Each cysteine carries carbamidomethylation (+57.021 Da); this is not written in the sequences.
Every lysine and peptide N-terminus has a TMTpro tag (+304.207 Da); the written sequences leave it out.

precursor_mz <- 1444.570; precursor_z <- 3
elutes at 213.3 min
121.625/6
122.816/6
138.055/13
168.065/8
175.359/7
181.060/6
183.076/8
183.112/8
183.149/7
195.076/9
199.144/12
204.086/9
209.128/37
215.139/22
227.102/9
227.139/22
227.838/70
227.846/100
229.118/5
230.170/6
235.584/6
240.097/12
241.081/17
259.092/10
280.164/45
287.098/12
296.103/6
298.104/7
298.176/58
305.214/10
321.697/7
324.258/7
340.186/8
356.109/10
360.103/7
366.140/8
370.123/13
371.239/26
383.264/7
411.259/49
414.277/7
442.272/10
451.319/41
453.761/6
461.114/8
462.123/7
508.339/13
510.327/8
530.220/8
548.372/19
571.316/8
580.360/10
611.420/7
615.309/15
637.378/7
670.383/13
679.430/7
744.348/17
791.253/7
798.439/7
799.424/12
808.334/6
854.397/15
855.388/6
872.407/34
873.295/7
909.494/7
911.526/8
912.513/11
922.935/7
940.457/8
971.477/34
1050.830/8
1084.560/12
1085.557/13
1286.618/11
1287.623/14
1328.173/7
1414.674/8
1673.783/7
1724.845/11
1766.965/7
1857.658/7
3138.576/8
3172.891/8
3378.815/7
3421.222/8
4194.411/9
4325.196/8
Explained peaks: none made
Leading candidate: no peptide assigned
Measured neutral mass: 4330.688 Da

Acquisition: Sampled organism(s): Homo sapiens. Sample details: method: TMTpro 18-plex, Orbitrap HCD MS2. Enzyme: trypsin. Precursors were fragmented using HCD.